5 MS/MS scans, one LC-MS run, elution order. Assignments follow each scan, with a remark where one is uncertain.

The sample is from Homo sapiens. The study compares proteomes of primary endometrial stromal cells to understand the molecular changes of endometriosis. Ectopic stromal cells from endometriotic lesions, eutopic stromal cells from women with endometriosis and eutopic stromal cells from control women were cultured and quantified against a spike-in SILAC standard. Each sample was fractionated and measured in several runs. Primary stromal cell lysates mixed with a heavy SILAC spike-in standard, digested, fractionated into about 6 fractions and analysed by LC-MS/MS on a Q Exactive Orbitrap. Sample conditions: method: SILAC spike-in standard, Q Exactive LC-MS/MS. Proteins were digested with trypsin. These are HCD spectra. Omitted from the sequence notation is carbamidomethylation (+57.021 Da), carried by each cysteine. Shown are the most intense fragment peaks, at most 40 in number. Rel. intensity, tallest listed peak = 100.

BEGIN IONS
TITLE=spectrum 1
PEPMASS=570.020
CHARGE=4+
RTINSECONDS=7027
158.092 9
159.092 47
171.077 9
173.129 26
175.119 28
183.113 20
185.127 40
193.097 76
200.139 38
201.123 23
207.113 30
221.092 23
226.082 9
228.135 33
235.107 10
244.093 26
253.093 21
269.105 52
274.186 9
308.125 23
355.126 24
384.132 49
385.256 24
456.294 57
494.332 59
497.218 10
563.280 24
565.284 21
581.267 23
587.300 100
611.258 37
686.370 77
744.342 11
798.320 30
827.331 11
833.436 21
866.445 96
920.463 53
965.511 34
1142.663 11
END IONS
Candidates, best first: {"MHDLNTDQEN(deam)LVGTHDAPIR": 0.55, "MHDLNTDQ(deam)ENLVGTHDAPIR": 0.40}
Too few site-determining ions to place the modification firmly.
Peak assignments (first sequence): 866.445: y8; 456.294: y4; 269.105: b2; 384.132: b3; 611.258: b5; 965.511: y9; 175.119: y1; 385.256: y3; 827.331: b7; 497.218: b4; 158.092: y1-17

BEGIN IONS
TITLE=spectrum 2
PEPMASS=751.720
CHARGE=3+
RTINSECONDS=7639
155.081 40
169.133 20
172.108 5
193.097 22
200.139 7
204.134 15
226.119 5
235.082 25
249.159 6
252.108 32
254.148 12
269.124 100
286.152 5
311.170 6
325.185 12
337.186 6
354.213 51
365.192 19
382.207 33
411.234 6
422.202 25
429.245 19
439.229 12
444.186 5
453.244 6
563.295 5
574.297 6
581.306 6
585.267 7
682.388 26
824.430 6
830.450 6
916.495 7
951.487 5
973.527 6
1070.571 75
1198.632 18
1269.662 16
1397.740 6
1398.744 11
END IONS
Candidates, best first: {"GYPGN(deam)IGPVGAAGAPGPHGPVGPAGK": 0.75, "GYPGNIGPVGAAGAPGPHGPVGPAGK via the M+1 peak": 0.10}
A deamidated peptide is hard to tell from a heavier isotope of the unmodified one.
Peak assignments (first sequence): 1070.571: y12; 354.213: y4-18; 682.388: y8; 193.097: a2; 429.245: y5; 1198.632: y14; 1269.662: y15; 204.134: y2; 325.185: int. PVGA; 254.148: int. GPV; 916.495: y10; 585.267: b6-18; 311.170: int. GPVG; 1397.740: y17; 973.527: y11; 453.244: int. PVGAAG; 226.119: int. GAP

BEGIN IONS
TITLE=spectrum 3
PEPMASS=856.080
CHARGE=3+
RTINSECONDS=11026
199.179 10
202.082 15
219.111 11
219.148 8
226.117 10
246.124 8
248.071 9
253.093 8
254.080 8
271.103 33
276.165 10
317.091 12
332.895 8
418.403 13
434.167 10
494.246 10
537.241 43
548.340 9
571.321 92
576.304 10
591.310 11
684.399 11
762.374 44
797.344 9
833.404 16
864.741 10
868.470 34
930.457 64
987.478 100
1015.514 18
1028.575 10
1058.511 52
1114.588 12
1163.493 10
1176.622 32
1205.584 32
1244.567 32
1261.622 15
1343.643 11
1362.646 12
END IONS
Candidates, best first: {"Q(deam)YLVFHDGDSVVFAGPAGNSVETR": 0.80, "QYLVFHDGDSVVFAGPAGNSVETR via the M+1 peak": 0.05}
A deamidated peptide is hard to tell from a heavier isotope of the unmodified one.
Peak assignments (first sequence): 987.478: y10; 930.457: y9; 1058.511: y11; 762.374: y7; 1205.584: y12; 833.404: y8; 202.082: int. NS; 219.111: int. FA; 591.310: y5; 1163.493: b10; 494.246: y10^2; 226.117: int. AGP; 276.165: y2; 253.093: int. HD

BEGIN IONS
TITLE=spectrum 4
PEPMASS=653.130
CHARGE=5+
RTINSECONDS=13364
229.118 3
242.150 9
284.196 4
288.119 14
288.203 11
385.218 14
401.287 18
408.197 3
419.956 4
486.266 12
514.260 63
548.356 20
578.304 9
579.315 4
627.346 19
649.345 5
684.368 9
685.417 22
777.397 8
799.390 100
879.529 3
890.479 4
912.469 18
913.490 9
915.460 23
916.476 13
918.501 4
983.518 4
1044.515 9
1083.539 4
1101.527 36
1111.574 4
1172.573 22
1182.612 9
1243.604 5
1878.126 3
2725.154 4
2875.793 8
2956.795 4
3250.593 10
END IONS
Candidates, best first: {"RVEELGDLAQAHIQQLSEAAGEDDHFLIR via the M+1 peak": 0.55, "RVEELGDLAQAHIQ(deam)QLSEAAGEDDHFLIR": 0.15, "RVEELGDLAQAHIQQ(deam)LSEAAGEDDHFLIR": 0.15}
Peak assignments (first sequence): 799.390: b7; 514.260: b4; 1101.527: y9; 915.460: y7; 685.417: y5; 1172.573: y10; 548.356: y4; 627.346: b5; 401.287: y3; 912.469: b8; 288.119: int. SEA; 385.218: b3; 916.476: y25^3; 486.266: a4; 288.203: y2; 242.150: int. IQ; 1044.515: y8; 684.368: b6; 1182.612: b11; 1243.604: y11; 983.518: b9; 1083.539: y9-18; 1111.574: b10; 229.118: int. VE; 408.197: int. AQAH

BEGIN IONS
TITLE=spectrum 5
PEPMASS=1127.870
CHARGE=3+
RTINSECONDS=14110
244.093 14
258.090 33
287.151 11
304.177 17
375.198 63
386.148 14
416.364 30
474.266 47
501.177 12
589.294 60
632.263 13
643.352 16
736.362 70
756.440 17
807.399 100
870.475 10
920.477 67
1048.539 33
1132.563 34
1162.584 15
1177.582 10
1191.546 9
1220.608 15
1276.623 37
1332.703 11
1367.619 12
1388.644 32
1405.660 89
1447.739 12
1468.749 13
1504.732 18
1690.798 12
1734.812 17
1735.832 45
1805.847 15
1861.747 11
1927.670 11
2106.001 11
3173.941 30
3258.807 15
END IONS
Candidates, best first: {"FRPELINFDSLN(deam)EDDAVENNQLAFDVAER": 0.70, "FRPELINFDSLNEDDAVENNQLAFDVAER via the M+1 peak": 0.30}
A deamidated peptide is hard to tell from a heavier isotope of the unmodified one.
Peak assignments (first sequence): 807.399: y7; 1405.660: y12; 736.362: y6; 920.477: y8; 375.198: y3; 589.294: y5; 474.266: y4; 1276.623: y11; 1132.563: b9; 1048.539: y9; 1388.644: y12-17; 1504.732: y13; 756.440: b6; 304.177: b2; 643.352: b5; 1162.584: y10; 1805.847: y16; 244.093: int. EN; 1690.798: y15; 1447.739: b12; 1332.703: b11; 2106.001: b18; 287.151: b2-17; 870.475: b7